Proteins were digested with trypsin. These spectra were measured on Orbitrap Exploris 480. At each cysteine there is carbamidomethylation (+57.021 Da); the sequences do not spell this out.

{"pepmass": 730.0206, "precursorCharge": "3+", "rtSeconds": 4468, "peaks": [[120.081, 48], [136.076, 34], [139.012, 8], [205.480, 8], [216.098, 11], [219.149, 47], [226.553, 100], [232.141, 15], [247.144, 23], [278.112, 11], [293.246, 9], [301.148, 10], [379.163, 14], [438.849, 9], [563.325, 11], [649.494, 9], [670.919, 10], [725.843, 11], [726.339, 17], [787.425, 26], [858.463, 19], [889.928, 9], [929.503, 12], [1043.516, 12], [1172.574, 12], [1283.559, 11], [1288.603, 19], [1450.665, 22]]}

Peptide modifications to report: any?
Nope.

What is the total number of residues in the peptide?
19 residues long.

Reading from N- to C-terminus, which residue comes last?
Arginine, i.e. R.

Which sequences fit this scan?
VFYNTLYDENAASHFALGR
Reliability: 99%
Competing matches: none found

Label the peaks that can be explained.
120.081 is imm F | 136.076 is imm Y | 216.098 is internal NT | 219.149 is a2 | 232.141 is y2 | 247.144 is b2 | 278.112 is internal YN | 379.163 is internal YNT | 563.325 is y5 | 725.843 is y13²⁺ | 726.339 is y13²⁺ isotope | 787.425 is y7 | 858.463 is y8 | 889.928 is y16²⁺ | 929.503 is y9 | 1172.574 is y11 | 1450.665 is y13